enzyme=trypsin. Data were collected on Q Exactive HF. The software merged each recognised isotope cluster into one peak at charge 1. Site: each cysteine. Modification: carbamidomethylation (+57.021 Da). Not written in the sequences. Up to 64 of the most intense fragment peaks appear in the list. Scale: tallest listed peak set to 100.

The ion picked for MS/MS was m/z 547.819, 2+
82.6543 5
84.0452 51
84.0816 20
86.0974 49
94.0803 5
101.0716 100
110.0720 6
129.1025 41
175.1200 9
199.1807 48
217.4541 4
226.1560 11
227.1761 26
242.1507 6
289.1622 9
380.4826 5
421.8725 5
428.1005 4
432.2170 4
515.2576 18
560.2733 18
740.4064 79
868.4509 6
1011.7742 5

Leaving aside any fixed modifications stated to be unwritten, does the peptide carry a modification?
No, there is none to report.

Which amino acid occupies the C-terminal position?
It is arginine (R).

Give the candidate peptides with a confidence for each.
LLQPKPENR (confidence 0.99)

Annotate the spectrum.
175.1200 -> y(1) +R, 289.1622 -> y(2) +N, 515.2576 -> y(4) +PE, 740.4064 -> y(6) +PK, 227.1761 -> b(2) +LL, 199.1807 -> a(2), 226.1560 -> int(PK), 242.1507 -> int(LQ), 84.0452 -> immonium E-H2O, 84.0816 -> immonium K-NH3, 86.0974 -> immonium L/I, 101.0716 -> immonium Q

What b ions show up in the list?
b2.

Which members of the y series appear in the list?
y1, y2, y4 and y6.

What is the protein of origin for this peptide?
calcium/calmodulin-dependent protein kinase (SMACR_04619, A0A8S9A796), residues 258 to 266.